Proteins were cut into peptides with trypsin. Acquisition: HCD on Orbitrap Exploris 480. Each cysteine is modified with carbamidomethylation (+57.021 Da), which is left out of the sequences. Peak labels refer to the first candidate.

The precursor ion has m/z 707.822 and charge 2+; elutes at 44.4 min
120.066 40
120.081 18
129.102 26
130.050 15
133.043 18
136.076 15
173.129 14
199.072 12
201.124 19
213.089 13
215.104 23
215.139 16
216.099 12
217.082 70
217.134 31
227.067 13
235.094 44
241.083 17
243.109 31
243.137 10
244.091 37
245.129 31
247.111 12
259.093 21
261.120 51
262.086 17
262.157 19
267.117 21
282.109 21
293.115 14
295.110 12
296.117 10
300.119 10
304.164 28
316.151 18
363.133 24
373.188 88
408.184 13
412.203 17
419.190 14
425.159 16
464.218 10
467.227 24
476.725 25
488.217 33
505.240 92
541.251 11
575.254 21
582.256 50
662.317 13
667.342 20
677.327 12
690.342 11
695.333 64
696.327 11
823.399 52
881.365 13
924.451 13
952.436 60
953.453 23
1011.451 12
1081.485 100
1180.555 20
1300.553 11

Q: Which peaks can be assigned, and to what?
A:
* 120.066 = y1
* 235.094 = y2
* 201.124 = b2
* 467.227 = b4
* 582.256 = b5
* 695.333 = b6
* 823.399 = b7
* 412.203 = b7(2+)
* 952.436 = b8
* 476.725 = b8(2+)
* 1081.485 = b9
* 541.251 = b9(2+)
* 1180.555 = b10
* 217.082 = y2-H2O
* 316.151 = y3-H2O
* 677.327 = b6-H2O
* 173.129 = a2
* 667.342 = a6
* 924.451 = a8

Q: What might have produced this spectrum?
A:
1. LSHEDIQEEVDT (prob. 99%)

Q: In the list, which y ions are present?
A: y1 and y2.

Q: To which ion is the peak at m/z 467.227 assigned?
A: Peak m/z 467.227 -> b4: the first 4 residues (LSHE), charge 1+.

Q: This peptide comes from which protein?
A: Cytochrome P450 4V2 (cyp4v2b, A0JMN1), residues 302 to 313.

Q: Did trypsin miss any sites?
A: The peptide contains none.